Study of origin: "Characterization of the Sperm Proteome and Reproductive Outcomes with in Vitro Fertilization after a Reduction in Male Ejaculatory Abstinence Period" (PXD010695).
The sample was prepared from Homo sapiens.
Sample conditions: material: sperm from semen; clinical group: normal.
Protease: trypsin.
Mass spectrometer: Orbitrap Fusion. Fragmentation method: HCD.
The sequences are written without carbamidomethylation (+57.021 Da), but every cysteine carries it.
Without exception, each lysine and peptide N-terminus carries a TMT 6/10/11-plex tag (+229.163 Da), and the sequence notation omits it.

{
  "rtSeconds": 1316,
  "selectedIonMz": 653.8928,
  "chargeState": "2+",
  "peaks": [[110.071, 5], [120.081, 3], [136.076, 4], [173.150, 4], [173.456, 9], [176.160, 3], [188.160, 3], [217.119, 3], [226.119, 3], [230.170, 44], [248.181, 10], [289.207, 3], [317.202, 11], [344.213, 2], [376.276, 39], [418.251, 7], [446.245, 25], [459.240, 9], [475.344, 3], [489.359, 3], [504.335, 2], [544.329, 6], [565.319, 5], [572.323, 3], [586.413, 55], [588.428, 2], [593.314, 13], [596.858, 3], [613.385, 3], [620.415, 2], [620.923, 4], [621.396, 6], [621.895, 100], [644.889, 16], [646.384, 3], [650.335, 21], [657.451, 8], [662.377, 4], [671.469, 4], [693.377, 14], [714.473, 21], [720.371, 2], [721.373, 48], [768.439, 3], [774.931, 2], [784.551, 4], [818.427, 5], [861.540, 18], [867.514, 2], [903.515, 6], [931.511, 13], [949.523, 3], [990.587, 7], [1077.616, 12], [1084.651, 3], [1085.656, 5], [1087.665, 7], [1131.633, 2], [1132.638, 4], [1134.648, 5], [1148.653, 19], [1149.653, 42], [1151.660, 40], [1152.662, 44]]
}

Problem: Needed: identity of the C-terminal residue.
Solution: Lysine, symbol K.

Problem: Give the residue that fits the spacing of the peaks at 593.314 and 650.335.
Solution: Subtraction gives 57.021, which matches the residue mass of glycine (G) (57.021).

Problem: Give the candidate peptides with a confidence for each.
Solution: SEFGAPIK
Confidence: 0.99

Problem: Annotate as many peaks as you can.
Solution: 120.081 = imm(F); 226.119 = int GAP; 230.170 = cleaved tag; 289.207 = a1; 317.202 = b1; 376.276 = y1; 418.251 = a2; 446.245 = b2; 489.359 = y2; 565.319 = a3; 586.413 = y3; 593.314 = b3; 644.889 = prec-H2O(2+); 650.335 = b4; 657.451 = y4; 693.377 = a5; 714.473 = y5; 721.373 = b5; 818.427 = b6; 861.540 = y6; 903.515 = a7; 931.511 = b7; 990.587 = y7

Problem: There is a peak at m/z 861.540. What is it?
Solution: The peak at m/z 861.540 is the ion y6, which here means the last 6 residues (FGAPIK), charge 1+.

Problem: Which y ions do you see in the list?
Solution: y1, y2, y3, y4, y5, y6 and y7.